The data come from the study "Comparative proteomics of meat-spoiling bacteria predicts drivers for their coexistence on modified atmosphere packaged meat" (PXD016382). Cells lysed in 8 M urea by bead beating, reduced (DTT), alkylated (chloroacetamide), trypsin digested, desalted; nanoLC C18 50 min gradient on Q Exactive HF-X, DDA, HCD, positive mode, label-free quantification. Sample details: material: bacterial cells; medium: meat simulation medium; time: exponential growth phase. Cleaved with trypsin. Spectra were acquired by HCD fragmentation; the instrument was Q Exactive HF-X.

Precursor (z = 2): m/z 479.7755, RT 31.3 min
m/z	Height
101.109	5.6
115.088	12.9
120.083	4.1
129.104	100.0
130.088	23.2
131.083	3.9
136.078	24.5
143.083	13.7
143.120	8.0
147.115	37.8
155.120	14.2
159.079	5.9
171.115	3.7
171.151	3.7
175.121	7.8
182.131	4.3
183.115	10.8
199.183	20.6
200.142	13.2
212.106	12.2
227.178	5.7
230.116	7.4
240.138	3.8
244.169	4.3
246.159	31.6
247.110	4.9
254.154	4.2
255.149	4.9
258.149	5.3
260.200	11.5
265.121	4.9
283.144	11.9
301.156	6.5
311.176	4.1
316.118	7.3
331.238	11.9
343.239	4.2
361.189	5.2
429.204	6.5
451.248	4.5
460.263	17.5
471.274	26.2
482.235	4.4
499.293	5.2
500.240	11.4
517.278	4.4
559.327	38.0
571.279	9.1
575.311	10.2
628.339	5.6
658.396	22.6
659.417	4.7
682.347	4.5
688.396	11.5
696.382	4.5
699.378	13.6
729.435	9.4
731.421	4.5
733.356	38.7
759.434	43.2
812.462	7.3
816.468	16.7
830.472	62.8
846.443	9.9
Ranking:
1. AASAVVVDAR (confidence 0.99)
Modifications: none | Chemical formula: C40H71N13O14 | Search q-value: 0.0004 | Precursor neutral mass: 957.536 Da | Peptide ends: one end was not made by the enzyme | Order not shown by the fragments: none
Fragment annotation:
115.088 → a2
143.083 → b2
175.121 → y1
212.106 → b3-H2O
230.116 → b3
240.138 → internal SAV-H2O
246.159 → y2
258.149 → internal SAV
283.144 → b4-H2O
301.156 → b4
361.189 → y3
499.293 → b6
559.327 → y5
658.396 → y6
729.435 → y7
816.468 → y8